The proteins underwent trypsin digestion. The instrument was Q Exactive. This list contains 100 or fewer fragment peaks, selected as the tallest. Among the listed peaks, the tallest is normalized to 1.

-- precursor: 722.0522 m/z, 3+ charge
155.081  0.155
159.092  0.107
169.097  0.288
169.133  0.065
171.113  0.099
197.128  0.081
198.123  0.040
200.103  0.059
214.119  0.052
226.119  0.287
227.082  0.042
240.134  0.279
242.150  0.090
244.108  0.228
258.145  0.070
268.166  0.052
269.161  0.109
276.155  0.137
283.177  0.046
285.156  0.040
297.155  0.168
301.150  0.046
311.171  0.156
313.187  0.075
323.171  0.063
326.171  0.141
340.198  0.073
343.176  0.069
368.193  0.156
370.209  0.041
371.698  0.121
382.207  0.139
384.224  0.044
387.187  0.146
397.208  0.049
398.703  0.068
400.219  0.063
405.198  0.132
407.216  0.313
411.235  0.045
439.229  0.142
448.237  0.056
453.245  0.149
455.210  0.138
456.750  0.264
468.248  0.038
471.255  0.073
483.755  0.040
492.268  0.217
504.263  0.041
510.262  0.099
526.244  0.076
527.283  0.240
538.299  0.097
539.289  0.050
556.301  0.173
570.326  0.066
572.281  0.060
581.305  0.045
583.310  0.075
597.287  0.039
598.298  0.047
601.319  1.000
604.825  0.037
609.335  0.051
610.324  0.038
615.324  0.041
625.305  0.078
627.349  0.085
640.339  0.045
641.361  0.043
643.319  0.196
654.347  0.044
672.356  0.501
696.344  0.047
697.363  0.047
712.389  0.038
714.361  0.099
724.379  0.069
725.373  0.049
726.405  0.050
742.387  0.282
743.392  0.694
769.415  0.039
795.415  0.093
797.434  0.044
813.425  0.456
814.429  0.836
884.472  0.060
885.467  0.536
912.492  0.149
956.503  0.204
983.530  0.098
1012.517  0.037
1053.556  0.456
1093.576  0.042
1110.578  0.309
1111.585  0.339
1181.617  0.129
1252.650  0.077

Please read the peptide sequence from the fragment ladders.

The precursor appears at m/z 722.0522 with charge 3+; its neutral mass is 2163.135 Da.

The y-ion series, read from the C-terminus, with a start of 19.018 (water plus a proton):
y2 276.155: +257.137 = perhaps E + K, or R + T (order unknown)
y3 405.198: +129.043 = E
y4 504.263: +99.065 = V
y5 601.319: +97.056 = P
y6 672.356: +71.037 = A
y7 743.392: +71.036 = A
y8 814.429: +71.037 = A
y9 885.467: +71.038 = A
y10 956.503: +71.036 = A
y11 1053.556: +97.053 = P
y12 1110.578: +57.022 = G
y13 1181.617: +71.039 = A
y14 1252.650: +71.033 = A
The last y ion falls 911.49 short of MH+, which corresponds to residues left unassigned

b series, N-terminal residue first, counted from a proton (1.007):
b2 244.108: +243.101 = perhaps D + Q, or E + N, or G + W (order unknown)
b3 343.176: +99.068 = V
b? 572.281: +229.105 = perhaps Q + T (order unknown)
b? 643.319: +71.038 = A
b? 742.387: +99.068 = V
b? 813.425: +71.038 = A
b? 912.492: +99.067 = V
b? 983.530: +71.038 = A
b? 1111.585: +128.055 = perhaps Q, or A + G (order unknown)

Together the steps give {243.101}V{229.105}AVAVAAGPAAAAAPVE{257.137}, with each open stretch written as its mass.

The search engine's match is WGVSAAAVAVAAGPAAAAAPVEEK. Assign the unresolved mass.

The gap of 243.101 is WG, calculated 243.101.
The gap of 229.105 is SAA, calculated 229.106.
The gap of 257.137 is EK, calculated 257.138.
The peptide's calculated mass is 2163.132 Da.

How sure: secure
Matched peaks:
* 276.155 = y2
* 405.198 = y3
* 504.263 = y4
* 601.319 = y5
* 672.356 = y6
* 743.392 = y7
* 814.429 = y8
* 885.467 = y9
* 956.503 = y10
* 1053.556 = y11
* 527.283 = y11²⁺
* 1110.578 = y12
* 1181.617 = y13
* 1252.650 = y14
* 244.108 = b2
* 343.176 = b3
* 572.281 = b6
* 643.319 = b7
* 742.387 = b8
* 813.425 = b9
* 912.492 = b10
* 983.530 = b11
* 1111.585 = b13
* 258.145 = y2-H2O
* 387.187 = y3-H2O
* 583.310 = y5-H2O
* 654.347 = y6-H2O
* 625.305 = b7-H2O
* 724.379 = b8-H2O
* 795.415 = b9-H2O
* 1093.576 = b13-H2O
* 615.324 = a7
* 155.081 = internal GP
* 169.097 = internal PA
* 169.133 = internal PV-CO
* 171.113 = internal AV
* 197.128 = internal PV
* 200.103 = internal AAG
* 214.119 = internal AAA
* 226.119 = internal AGP
* 240.134 = internal PAA
* 242.150 = internal AAV
* 268.166 = internal APV
* 285.156 = internal AAAA
* 297.155 = internal AAGP
* 301.150 = internal SAAA
* 311.171 = internal PAAA
* 313.187 = internal AAAV
* 326.171 = internal PVE
* 382.207 = internal PAAAA
* 397.208 = internal APVE
* 453.245 = internal PAAAAA
* 455.210 = internal PVEE
* 159.092 = immonium W